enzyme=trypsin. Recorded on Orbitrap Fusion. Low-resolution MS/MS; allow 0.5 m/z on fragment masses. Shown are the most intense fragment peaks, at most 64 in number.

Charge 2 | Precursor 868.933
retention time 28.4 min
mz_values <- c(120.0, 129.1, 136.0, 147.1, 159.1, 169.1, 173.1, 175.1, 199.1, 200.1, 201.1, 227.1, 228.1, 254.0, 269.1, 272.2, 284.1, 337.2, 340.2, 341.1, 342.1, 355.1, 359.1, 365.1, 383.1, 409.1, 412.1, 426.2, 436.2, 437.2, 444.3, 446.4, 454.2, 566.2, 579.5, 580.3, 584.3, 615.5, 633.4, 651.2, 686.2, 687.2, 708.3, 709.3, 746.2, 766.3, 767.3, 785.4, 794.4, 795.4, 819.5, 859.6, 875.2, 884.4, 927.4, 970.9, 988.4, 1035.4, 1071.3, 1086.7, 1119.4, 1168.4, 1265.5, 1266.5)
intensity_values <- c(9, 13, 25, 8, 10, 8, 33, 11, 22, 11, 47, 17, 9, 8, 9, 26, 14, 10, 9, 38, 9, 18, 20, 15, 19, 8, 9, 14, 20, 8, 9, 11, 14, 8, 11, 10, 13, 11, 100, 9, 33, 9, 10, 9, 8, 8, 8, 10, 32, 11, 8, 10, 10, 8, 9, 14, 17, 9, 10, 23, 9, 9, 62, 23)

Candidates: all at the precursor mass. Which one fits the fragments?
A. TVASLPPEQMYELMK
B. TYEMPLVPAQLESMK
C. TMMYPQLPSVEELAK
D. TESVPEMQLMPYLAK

A
b and y ions with a match: 10 for A, 2 for B, 3 for C and 1 for D.

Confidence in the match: 98%
Matched peaks: 147.1 -> y1 +K | 1071.3 -> y8 | 1168.4 -> y9 +P | 1265.5 -> y10 +P | 633.4 -> y10++ | 201.1 -> b2 +TV | 272.2 -> b3 +A | 359.1 -> b4 +S | 129.1 -> y1-H2O | 254.0 -> b3-H2O | 341.1 -> b4-H2O | 454.2 -> b5-H2O | 173.1 -> a2 | 444.3 -> a5 | 136.0 -> immonium Y | 1266.5 -> y10 isotope